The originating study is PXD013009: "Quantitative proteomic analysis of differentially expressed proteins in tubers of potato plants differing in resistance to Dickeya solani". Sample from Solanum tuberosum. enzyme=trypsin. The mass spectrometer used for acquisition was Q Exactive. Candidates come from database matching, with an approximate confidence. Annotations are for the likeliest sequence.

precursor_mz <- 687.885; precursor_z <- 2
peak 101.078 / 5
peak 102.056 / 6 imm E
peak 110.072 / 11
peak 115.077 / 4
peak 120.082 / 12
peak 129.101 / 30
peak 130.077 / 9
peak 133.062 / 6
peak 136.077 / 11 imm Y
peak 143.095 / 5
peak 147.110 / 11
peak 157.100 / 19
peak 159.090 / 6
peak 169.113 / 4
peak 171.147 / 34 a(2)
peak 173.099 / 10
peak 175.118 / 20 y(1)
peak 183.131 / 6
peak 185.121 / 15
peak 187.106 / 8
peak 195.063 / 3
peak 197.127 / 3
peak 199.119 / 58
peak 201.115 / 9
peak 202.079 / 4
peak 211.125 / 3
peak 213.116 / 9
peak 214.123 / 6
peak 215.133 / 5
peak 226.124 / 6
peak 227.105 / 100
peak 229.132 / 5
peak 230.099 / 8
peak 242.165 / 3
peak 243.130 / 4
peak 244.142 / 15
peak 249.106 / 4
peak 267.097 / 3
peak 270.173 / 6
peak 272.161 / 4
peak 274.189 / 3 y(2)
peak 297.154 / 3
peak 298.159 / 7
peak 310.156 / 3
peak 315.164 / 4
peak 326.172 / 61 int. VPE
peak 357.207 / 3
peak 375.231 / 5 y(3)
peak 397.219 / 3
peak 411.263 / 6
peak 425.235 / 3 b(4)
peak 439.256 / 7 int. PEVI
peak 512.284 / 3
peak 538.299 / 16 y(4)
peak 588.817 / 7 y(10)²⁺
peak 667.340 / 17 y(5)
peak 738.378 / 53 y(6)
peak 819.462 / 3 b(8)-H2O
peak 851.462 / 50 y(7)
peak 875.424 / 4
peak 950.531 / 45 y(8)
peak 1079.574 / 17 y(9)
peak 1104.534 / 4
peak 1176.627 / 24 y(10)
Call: VVPEVIAEYTVR (confidence 99%)
Formula: C63H103N15O19; Theoretical neutral mass: 1373.7555 Da; Share of listed intensity explained: 45%; From protein: Fructose-bisphosphate aldolase (Q308A5); Location: 238-249